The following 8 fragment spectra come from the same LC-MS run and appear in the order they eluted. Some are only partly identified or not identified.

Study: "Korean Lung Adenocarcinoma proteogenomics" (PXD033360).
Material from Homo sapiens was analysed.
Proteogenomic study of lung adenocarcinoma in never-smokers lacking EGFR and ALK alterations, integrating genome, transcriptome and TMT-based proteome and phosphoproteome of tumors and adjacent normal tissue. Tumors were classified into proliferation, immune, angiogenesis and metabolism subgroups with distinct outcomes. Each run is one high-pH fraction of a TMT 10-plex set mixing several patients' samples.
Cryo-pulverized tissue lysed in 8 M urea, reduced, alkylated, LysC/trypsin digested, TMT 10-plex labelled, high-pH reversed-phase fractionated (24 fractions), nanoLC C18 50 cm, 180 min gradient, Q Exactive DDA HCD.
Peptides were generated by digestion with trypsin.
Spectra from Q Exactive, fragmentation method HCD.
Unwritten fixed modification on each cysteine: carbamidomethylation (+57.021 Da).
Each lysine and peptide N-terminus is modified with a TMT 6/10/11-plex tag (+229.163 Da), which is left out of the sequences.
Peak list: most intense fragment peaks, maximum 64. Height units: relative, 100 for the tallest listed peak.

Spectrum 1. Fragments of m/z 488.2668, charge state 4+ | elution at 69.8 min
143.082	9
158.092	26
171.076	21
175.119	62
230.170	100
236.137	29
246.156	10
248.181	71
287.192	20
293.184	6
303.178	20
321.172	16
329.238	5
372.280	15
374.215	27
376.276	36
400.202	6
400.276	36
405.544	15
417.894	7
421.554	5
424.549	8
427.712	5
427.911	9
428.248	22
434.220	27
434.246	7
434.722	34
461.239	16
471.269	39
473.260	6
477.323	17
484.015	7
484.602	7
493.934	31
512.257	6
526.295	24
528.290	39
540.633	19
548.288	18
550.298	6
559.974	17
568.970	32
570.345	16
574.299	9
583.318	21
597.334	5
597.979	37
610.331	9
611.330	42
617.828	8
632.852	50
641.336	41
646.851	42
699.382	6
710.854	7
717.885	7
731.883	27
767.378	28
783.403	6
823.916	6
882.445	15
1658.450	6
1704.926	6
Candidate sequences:
  GLP[Oxidation]GERGRP[Oxidation]GAP[Oxidation]GPAGAR	more likely than not, 75%
Assignments:
143.082  P[Oxidation]G-CO internal
158.092  y1-NH3
171.076  P[Oxidation]G internal
175.119  y1
230.170  cleaved tag
236.137  y5++
246.156  y2
287.192  b1
303.178  y3
321.172  y7++
372.280  a2
374.215  y4
400.276  b2
417.894  y13+++
428.248  b6++
471.269  y5
484.015  parent-NH3++++
493.934  b13+++
526.295  b8-NH3++
528.290  y6
548.288  y12++
568.970  b16+++
570.345  b4
611.330  b10-NH3++
617.828  y13-NH3++
641.336  y7
646.851  b11-NH3++
699.382  b5
710.854  y15-NH3++
731.883  b13-NH3++
767.378  y16-NH3++
823.916  y17-NH3++
882.445  y10

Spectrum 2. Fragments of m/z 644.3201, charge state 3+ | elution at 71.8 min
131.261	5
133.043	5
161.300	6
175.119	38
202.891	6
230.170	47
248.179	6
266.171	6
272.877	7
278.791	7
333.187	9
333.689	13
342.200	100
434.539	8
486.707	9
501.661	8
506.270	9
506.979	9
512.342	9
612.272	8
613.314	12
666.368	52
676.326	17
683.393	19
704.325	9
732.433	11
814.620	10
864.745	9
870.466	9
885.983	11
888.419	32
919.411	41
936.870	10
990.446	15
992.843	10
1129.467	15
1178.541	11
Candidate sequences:
  GAEGCSAGAQEPPRASR isolated at M+1	highly likely, 85%
Assignments:
133.043  Imm-C(cam)
175.119  y1
230.170  cleaved tag
333.187  y3
333.689  y6-NH3++
342.200  y6++
506.270  y9++
666.368  y6-NH3
676.326  a5
683.393  y6
704.325  b5
919.411  b8
990.446  b9

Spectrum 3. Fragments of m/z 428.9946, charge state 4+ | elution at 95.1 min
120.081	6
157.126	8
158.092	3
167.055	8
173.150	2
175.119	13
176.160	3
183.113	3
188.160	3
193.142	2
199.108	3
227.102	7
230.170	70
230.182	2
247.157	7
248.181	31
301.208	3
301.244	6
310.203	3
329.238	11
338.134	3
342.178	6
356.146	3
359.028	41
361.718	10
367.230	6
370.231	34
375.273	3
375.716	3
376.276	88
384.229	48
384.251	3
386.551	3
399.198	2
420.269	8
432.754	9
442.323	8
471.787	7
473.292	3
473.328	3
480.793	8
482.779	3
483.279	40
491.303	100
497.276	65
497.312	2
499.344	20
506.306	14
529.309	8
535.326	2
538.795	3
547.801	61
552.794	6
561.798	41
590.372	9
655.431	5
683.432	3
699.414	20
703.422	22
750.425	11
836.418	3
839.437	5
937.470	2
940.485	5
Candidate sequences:
  HRPFPEEVDK isolated at M+1	almost certain, 99%
Assignments:
120.081  Imm-F
199.108  PE-CO internal
227.102  PE internal
230.170  cleaved tag
338.134  PEE-H2O internal
356.146  PEE internal
367.230  b1
375.716  b4-NH3++
376.276  y1
384.229  b4++
432.754  b5++
473.292  y2-H2O
491.303  y2
497.276  b6++
506.306  b2-NH3
552.794  b7-H2O++
561.798  b7++
590.372  y3
750.425  b4-NH3

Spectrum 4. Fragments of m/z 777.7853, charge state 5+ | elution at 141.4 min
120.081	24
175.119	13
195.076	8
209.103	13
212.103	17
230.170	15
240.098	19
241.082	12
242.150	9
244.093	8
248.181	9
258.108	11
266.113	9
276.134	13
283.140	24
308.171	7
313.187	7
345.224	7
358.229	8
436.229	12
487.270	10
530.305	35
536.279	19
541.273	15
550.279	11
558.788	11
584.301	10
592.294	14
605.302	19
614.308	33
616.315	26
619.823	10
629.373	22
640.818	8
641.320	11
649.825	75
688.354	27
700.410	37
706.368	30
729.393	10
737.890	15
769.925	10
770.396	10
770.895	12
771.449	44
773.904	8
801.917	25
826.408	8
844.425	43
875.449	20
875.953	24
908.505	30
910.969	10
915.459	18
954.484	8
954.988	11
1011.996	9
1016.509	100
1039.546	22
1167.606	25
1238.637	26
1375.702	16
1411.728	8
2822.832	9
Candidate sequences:
  QEELDAM[Oxidation]TQALQEQDSAFGAVHAQMHAAVGQLGR isolated at M+2	highly likely, 85%
Assignments:
120.081  Imm-F
175.119  y1
209.103  HA internal
230.170  cleaved tag
240.098  QE-H2O internal
242.150  LQ internal
244.093  QD internal
258.108  QE internal
276.134  AFG internal
308.171  AVH internal
313.187  QAL internal
345.224  y3
358.229  b1
436.229  VHAQ internal
487.270  b2
530.305  y5
584.301  y11++
616.315  b3
619.823  y12++
629.373  y6
688.354  y13++
700.410  y7
729.393  b4
737.890  y14++
771.449  y8
801.917  y16++
826.408  b5-H2O
844.425  b5
875.449  y17++
875.953  y17++ M+1
908.505  y9
910.969  y18++
915.459  b6
954.484  y19++
954.988  y19++ M+1
1011.996  y20++
1039.546  y10
1167.606  y11
1238.637  y12
1375.702  y13
1411.728  b11-CH4SO

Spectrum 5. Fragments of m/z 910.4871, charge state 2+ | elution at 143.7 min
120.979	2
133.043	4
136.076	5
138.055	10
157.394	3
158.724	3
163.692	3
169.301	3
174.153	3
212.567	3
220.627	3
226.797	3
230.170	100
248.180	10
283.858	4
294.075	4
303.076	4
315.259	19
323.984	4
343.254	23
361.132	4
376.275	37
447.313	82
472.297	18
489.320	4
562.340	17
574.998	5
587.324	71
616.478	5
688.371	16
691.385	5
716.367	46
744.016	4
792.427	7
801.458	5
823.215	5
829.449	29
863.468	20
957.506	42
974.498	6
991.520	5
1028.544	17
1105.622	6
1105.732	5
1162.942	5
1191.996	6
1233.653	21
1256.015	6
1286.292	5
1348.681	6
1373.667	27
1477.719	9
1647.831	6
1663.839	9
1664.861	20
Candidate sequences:
  LEDELQATEDAK	almost certain, 99%
Assignments:
230.170  cleaved tag
315.259  a1
343.254  b1
376.275  y1
447.313  y2
472.297  b2
562.340  y3
587.324  b3
688.371  a4
691.385  y4
716.367  b4
792.427  y5
801.458  a5
829.449  b5
863.468  y6
957.506  b6
974.498  y7-NH3
991.520  y7
1028.544  b7
1233.653  y9
1348.681  y10
1373.667  b10
1477.719  y11

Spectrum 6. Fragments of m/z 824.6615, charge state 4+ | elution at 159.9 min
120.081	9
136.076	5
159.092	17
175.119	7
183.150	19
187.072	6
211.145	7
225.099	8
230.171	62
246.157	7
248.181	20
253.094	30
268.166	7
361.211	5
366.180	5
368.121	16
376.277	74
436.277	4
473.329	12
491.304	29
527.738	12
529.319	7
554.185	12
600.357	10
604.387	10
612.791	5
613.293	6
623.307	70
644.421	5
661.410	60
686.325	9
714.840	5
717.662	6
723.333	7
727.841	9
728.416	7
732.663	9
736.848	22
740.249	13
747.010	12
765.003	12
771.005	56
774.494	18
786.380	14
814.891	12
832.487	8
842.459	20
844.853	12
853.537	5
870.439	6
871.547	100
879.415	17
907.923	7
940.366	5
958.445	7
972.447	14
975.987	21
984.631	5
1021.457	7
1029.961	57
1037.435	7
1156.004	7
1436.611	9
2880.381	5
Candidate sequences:
  MFDCRDVAFTVGEGEDHDIPIGIDK isolated at M+1	almost certain, 99%
Assignments:
120.081  Imm-F
183.150  IP-CO internal
187.072  GE internal
211.145  IP internal
225.099  DH-CO internal
230.171  cleaved tag
246.157  y2++
253.094  DH internal
268.166  PIG internal
361.211  b1
366.180  HDI internal
368.121  DHD internal
376.277  y1
436.277  y6++
491.304  y2
527.738  b6++
604.387  y3
612.791  b8++
613.293  b8++ M+1
623.307  b3
661.410  y4
686.325  b9++
727.841  b10-H2O++
732.663  b17+++
736.848  b10++
771.005  b18+++
774.494  y5
786.380  b11++
814.891  b12++
853.537  y6-H2O
871.547  y6
879.415  b13++
907.923  b14++
972.447  b15++
984.631  y7
1029.961  b16++
1037.435  b6-NH3
1156.004  b18++

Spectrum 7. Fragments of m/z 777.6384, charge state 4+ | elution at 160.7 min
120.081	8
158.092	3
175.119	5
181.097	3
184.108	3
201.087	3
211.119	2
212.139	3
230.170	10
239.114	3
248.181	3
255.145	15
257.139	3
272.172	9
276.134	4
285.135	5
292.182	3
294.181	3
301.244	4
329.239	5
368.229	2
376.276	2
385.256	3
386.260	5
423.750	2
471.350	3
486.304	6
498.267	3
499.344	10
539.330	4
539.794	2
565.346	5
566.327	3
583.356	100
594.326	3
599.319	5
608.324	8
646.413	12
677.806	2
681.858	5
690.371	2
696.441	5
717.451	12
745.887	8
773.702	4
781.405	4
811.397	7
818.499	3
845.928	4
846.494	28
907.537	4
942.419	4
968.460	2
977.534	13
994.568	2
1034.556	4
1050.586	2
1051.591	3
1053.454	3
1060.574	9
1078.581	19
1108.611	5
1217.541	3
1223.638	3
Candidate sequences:
  VGLFAEMTHFQAEEDGGSGM[Oxidation]ALPTLPR isolated at M+1	almost certain, 99%
Assignments:
120.081  Imm-F
158.092  y1-NH3
175.119  y1
201.087  AE internal
211.119  TH-CO internal
230.170  cleaved tag
239.114  TH internal
255.145  y2-NH3
257.139  HF-CO internal
272.172  y2
276.134  FQ internal
285.135  HF internal
292.182  y5++
301.244  a1
329.239  b1
368.229  y3-NH3
385.256  y3
386.260  b2
471.350  a3
486.304  y4
499.344  b3
565.346  y5-H2O
566.327  y5-NH3
583.356  y5
599.319  b9-H2O++
608.324  b9++
646.413  b4
681.858  b10++
696.441  y6
717.451  b5
745.887  b11++
781.405  b12++
818.499  a6
845.928  b13++
846.494  b6
907.537  y9-CH4SO
977.534  b7
994.568  y10-CH4SO
1050.586  a8
1051.591  y11-CH4SO
1060.574  b8-H2O
1078.581  b8
1108.611  y12-CH4SO
1223.638  y13-CH4SO

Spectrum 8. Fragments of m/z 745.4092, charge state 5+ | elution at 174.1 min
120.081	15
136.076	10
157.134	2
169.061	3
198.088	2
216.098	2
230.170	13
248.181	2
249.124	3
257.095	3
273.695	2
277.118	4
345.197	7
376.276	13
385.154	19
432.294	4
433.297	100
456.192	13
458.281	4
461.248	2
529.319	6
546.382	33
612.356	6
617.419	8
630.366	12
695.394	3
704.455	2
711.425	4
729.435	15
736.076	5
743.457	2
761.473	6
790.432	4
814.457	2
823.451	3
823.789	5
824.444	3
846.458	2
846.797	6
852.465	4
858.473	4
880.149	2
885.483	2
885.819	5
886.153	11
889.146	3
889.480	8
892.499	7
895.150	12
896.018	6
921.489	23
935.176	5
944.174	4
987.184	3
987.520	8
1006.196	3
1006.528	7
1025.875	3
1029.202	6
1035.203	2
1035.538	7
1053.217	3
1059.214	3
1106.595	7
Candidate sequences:
  DLATVYVDVLKDSGRDYVSQFEGSALGK isolated at M+3	almost certain, 98%
Assignments:
120.081  Imm-F
136.076  Imm-Y
198.088  SQ-H2O internal
216.098  SQ internal
230.170  cleaved tag
249.124  FE-CO internal
273.695  y3++
277.118  FE internal
345.197  b1
376.276  y1
433.297  y2
458.281  b2
529.319  b3
546.382  y3
612.356  b4-H2O
617.419  y4
630.366  b4
704.455  y5
711.425  b5-H2O
729.435  b5
736.076  b16+++
743.457  y6-H2O
761.473  y6
790.432  b17+++
823.451  b18+++
823.789  b18+++ M+1
852.465  b19+++
892.499  b6
895.150  b20+++
896.018  b12++
944.174  b21+++
987.184  b22+++
987.520  b22+++ M+1
1006.196  b23+++
1006.528  b23+++ M+1
1035.203  b24+++
1035.538  b24+++ M+1
1106.595  b8